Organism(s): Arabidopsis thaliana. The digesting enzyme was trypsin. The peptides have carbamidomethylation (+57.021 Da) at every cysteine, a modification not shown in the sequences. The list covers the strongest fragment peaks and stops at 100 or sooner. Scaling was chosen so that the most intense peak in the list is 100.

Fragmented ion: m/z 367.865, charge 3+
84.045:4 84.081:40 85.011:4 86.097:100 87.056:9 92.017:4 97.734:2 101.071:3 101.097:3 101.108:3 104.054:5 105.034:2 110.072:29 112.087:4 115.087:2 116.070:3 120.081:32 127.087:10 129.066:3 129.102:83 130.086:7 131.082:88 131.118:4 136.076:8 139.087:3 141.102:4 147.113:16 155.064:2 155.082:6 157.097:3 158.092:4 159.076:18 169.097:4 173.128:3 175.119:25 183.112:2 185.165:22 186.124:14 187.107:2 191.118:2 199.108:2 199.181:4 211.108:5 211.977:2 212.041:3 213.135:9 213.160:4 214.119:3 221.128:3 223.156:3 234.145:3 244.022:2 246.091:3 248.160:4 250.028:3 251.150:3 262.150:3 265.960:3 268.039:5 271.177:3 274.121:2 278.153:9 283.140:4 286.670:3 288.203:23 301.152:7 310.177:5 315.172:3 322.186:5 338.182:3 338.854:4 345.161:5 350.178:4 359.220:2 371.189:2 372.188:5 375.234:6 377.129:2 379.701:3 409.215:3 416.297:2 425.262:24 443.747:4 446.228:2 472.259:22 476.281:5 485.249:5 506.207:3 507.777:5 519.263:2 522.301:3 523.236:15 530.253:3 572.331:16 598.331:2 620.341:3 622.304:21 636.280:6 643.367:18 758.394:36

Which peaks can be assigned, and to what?
175.119 [y1]; 288.203 [y2]; 425.262 [y3]; 213.135 [y3²⁺]; 572.331 [y4]; 286.670 [y4²⁺]; 643.367 [y5]; 322.186 [y5²⁺]; 758.394 [y6]; 379.701 [y6²⁺]; 443.747 [y7²⁺]; 472.259 [y8²⁺]; 507.777 [y9²⁺]; 338.854 [y9³⁺]; 159.076 [b2]; 530.253 [b6]; 158.092 [y1-NH3]; 271.177 [y2-NH3]; 278.153 [y4-NH3²⁺]; 371.189 [y6-NH3²⁺]; 131.082 [a2]; 101.071 [internal AG-CO]; 129.066 [internal AG]; 186.124 [internal GK]; 223.156 [internal HL-CO]; 251.150 [internal HL]; 301.152 [internal GKD]; 372.188 [internal AGKD]; 84.081 [immonium K-NH3]; 86.097 [immonium L/I]; 101.108 [immonium K]; 110.072 [immonium H]; 112.087 [immonium R-NH3]; 120.081 [immonium F]

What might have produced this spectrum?
SAGKDAFHLR (secure, 99%)